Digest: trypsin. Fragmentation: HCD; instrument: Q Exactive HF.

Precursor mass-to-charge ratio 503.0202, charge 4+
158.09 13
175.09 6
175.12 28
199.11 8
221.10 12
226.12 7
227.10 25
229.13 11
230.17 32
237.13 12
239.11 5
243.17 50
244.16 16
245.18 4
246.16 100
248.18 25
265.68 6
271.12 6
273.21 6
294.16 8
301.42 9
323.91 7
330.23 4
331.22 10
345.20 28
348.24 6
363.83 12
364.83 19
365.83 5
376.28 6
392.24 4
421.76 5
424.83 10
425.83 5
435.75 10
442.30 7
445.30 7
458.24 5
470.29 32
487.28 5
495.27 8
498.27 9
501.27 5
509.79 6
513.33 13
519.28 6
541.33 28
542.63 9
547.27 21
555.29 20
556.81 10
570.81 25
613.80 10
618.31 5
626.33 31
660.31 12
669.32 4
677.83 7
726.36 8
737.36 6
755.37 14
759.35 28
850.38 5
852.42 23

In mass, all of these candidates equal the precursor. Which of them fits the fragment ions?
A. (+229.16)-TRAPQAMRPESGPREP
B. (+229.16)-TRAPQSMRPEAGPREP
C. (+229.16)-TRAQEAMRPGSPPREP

B = (+229.16)-TRAPQSMRPEAGPREP.

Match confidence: 0.99
Fragment annotation: 226.12 internal AGP; 227.10 y2-H2O; 230.17 intact tag; 244.16 b2++; 331.22 b1; 392.24 b5++; 435.75 b6++; 470.29 b2-NH3; 498.27 y4; 501.27 b7++; 541.33 b3-NH3; 555.29 y5; 570.81 b8-NH3++; 613.80 y11++; 626.33 y6; 669.32 y12-NH3++; 677.83 y12++; 726.36 y13++; 737.36 y7-H2O; 755.37 y7; 852.42 y8